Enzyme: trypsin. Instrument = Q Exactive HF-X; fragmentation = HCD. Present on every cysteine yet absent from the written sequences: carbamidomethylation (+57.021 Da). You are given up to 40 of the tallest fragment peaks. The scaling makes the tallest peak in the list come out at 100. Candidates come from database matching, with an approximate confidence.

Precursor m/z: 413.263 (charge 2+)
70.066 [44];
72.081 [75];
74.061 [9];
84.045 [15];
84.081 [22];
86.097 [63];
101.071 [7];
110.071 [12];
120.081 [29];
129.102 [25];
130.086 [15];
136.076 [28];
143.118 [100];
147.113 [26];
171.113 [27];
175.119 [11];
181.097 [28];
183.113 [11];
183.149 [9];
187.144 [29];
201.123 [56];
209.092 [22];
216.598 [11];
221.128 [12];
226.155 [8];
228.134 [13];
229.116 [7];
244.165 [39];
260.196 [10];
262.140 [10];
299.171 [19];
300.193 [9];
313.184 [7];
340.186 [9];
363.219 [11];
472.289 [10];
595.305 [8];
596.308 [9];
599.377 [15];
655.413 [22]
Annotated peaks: 147.113 (y_1+); 244.165 (y_2+); 655.413 (y_7+); 171.113 (b_2+); 228.134 (b_3+); 299.171 (b_4+); 129.102 (y_1-H2O+); 130.086 (y_1-NH3+); 226.155 (y_2-H2O+); 143.118 (a_2+); 70.066 (imm(P)); 72.081 (imm(V)); 84.081 (imm(K-NH3)); 86.097 (imm(L/I))
Proposed sequence: AVGAVALPK (high)
PTMs: none; Calculated mass: 824.5120 Da; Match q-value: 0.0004